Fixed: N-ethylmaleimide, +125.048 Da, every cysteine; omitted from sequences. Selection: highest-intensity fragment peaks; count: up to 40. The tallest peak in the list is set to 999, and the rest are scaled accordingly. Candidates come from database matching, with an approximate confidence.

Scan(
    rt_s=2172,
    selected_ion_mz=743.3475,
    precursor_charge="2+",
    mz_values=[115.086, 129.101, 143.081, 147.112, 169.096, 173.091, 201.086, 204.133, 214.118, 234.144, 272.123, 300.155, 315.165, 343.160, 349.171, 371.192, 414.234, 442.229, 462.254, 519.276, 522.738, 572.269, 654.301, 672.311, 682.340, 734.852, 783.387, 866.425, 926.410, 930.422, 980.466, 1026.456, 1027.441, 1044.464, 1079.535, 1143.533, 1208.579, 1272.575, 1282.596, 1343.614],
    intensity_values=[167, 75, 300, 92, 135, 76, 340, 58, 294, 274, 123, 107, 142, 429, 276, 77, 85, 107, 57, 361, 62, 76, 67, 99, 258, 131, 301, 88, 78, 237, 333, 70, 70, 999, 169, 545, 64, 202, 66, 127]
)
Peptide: AAAEVNM(ox)TYGLDSK - 99%
Mods: oxidation on M7 | Elemental formula: C62H100N16O24S | Precursor error: -0.8 ppm | Source protein: fumarate hydratase (FGENESH: predicted gene_5.217, A0A0K3CHZ0) | Order not shown by the fragments: none
Ion assignments: 1044.464 [y(9)], 1143.533 [y(10)], 343.160 [b(4)], 519.276 [y(5)], 201.086 [int(AE)], 980.466 [y(9)-64], 783.387 [y(7)], 143.081 [b(2)], 214.118 [b(3)], 349.171 [y(3)], 234.144 [y(2)], 682.340 [y(6)], 930.422 [y(8)], 1272.575 [y(11)], 1079.535 [y(10)-64], 115.086 [a(2)], 315.165 [a(4)], 1343.614 [y(12)], 272.123 [int(AAE)], 442.229 [b(5)], 300.155 [int(AEV)], 672.311 [y(12)^2], 147.112 [y(1)], 866.425 [y(8)-64], 414.234 [a(5)], 371.192 [int(AAEV)], 173.091 [int(AE-28)], 572.269 [y(10)^2], 129.101 [y(1)-18], 1026.456 [y(9)-18], 1027.441 [y(9)-17], 1208.579 [y(11)-64], 522.738 [y(9)^2], 462.254 [y(4)]

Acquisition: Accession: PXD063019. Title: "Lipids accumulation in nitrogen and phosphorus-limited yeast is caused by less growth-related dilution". Organisms in this study: Yarrowia lipolytica and Rhodotorula toruloides. Conditions of this sample: strain: IFO0880; material: cells; method: label-free data-dependent acquisition, Orbitrap Fusion Lumos. The sample was digested using trypsin. MS2 fragmentation method: HCD.